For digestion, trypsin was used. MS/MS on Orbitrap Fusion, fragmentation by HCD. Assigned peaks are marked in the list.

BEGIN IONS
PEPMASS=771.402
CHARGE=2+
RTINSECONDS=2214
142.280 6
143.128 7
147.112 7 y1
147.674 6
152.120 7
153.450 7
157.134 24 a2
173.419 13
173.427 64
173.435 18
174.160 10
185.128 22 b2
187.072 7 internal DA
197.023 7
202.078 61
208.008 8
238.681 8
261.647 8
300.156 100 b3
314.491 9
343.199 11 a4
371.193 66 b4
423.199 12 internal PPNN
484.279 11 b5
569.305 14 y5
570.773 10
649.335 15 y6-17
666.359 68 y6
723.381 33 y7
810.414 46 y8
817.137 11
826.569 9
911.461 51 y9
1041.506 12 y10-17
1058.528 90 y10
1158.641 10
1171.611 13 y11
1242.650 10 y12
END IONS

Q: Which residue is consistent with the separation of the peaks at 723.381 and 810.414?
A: A gap of 87.033 fits serine (S), residue mass 87.032.

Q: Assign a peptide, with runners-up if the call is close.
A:
#1 ALDAIFTSGPPNNPK [99%]

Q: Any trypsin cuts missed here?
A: It has none.

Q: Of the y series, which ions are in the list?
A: y1, y5, y6, y7, y8, y9, y10, y11 and y12.

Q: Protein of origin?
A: Titin isoform X1 (ttn.2, A0A1S3PNJ9, Salmo salar), residues 21277 to 21291; it is shared, with other genes numbering 1.

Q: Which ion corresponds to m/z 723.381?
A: Peak at m/z 723.381, assigned y7: the last 7 residues (GPPNNPK), charge 1+.